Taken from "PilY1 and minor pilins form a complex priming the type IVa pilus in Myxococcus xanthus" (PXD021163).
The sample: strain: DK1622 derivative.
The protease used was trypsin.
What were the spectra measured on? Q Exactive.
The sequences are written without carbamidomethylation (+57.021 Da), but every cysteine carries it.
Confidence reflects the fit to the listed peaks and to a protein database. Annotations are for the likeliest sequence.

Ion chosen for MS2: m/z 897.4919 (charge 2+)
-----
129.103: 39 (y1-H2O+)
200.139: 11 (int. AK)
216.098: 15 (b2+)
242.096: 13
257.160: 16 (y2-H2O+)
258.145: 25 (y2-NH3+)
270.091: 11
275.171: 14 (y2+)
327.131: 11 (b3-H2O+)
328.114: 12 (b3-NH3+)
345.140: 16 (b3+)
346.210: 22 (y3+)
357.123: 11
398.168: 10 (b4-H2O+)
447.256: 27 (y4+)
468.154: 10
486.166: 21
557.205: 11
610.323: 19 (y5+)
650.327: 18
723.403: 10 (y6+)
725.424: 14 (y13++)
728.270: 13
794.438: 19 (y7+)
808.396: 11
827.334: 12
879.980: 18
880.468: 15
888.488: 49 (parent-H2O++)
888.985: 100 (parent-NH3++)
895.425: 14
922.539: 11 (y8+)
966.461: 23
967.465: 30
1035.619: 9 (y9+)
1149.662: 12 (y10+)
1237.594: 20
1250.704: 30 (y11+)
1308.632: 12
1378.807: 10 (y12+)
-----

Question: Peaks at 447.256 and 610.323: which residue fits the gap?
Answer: A gap of 163.067 fits tyrosine (Y), residue mass 163.063.

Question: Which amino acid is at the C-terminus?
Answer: K (lysine).

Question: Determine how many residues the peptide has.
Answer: 16 residues long.

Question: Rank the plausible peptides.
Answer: QSEAKTNLKALYTAQK (0.99)

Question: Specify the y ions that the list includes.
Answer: y2, y3, y4, y5, y6, y7, y8, y9, y10, y11, y12 and y13.

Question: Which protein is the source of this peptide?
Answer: Type IV major pilin protein PilA (pilA, Q59589), residues 45 to 60.

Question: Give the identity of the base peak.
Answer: The peak at m/z 888.985 comes from parent-NH3++, that is, the whole peptide after loss of ammonia.

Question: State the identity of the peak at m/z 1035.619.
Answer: The signal at m/z 1035.619 corresponds to y9+, namely the last 9 residues (LKALYTAQK), charge 1+.